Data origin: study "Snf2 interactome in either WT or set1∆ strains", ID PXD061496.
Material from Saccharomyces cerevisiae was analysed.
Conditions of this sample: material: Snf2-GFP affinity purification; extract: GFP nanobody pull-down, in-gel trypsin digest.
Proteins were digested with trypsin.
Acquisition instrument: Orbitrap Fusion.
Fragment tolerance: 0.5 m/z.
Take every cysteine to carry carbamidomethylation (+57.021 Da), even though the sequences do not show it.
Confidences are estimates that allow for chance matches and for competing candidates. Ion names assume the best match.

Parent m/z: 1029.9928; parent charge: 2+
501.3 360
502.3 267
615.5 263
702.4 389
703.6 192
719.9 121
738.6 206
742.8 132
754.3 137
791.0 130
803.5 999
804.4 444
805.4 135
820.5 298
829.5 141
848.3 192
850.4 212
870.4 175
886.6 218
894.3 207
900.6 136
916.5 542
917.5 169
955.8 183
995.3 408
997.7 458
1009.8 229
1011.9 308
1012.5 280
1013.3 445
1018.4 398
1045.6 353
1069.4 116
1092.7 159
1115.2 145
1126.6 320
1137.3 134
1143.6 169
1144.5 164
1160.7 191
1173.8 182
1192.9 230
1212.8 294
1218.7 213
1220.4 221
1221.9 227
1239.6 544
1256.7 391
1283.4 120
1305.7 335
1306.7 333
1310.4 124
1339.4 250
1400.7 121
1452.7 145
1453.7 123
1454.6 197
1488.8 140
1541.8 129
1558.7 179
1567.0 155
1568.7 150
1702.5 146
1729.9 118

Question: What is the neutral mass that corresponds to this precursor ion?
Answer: First m/z − 1.00728, then × 2: 2057.971 Da.

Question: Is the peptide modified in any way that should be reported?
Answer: Yes. What should be reported: oxidation on M8.

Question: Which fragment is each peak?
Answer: 501.3 [y5]; 615.5 [y6 +N]; 702.4 [y7 +S]; 803.5 [y8 +T]; 916.5 [y9 +I]; 1045.6 [y10 +E]; 1305.7 [y12 +LM[Oxidation]]; 1452.7 [y13 +F]; 754.3 [b6]; 1143.6 [b9 +LM[Oxidation]E]; 1256.7 [b10 +I]; 1558.7 [b13 +TSN]; 850.4 [b7-NH3]; 804.4 [y8 13C]; 917.5 [y9 13C]; 1306.7 [y12 13C]; 1453.7 [y13 13C]

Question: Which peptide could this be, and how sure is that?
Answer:
- NSYQNFLM[Oxidation]EITSNPSVAK (99%)

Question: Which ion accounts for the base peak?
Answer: m/z 803.5 represents y8, namely the last 8 residues (TSNPSVAK), charge 1+.

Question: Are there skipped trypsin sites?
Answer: No missed sites.